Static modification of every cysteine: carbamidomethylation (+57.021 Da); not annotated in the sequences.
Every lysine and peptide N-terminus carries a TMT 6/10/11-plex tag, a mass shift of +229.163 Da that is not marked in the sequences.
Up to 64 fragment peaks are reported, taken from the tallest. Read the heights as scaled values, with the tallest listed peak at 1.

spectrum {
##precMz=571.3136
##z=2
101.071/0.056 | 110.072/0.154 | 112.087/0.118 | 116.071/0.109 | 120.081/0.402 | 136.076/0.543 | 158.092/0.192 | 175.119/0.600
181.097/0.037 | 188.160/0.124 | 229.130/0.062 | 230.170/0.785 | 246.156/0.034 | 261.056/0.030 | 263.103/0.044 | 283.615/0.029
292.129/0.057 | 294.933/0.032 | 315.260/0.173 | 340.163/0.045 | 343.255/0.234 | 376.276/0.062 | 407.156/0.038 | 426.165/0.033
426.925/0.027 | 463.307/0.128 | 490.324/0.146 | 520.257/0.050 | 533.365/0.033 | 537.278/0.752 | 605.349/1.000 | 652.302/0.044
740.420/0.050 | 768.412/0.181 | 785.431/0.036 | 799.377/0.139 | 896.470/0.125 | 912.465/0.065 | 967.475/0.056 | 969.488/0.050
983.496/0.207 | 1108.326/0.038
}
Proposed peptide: LFDYQAR
Conf.: confident, 99%
Alternative assignments: none in contention
Modified residues: only the fixed ones; Elemental formula: C50[13C]4H81N12[15N]O14; Matched intensity: 82%; Bond coverage: 6 of 6; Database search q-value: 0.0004; Protein: Tyrosine-protein kinase FRK (FRK, P42685); Position in protein: 50-56; Taxon: Homo sapiens; Precursor neutral mass: 1140.613 Da; Cleavage: one end was not made by the enzyme; Residues whose order the peaks leave open: none
Peak labels: 175.12 y1; 246.16 y2; 537.28 y4; 652.30 y5; 799.38 y6; 343.26 b1; 490.32 b2; 605.35 b3; 768.41 b4; 896.47 b5; 158.09 y1-NH3; 229.13 y2-NH3; 520.26 y4-NH3; 315.26 a1; 740.42 a4; 263.10 int. FD; 292.13 int. YQ; 407.16 int. DYQ; 426.17 int. FDY; 101.07 Q immonium; 112.09 R-NH3 immonium; 120.08 F immonium; 136.08 Y immonium; 230.17 whole tag

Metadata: Sampled organism(s): Homo sapiens. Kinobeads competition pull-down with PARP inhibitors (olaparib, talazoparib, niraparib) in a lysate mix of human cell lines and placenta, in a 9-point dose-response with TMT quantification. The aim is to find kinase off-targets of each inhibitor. Sample conditions: material: lysate mix of HEK293, K-562, HepG2 cells and placenta; method: kinobeads pull-down, TMT labelled. The digest was prepared with trypsin.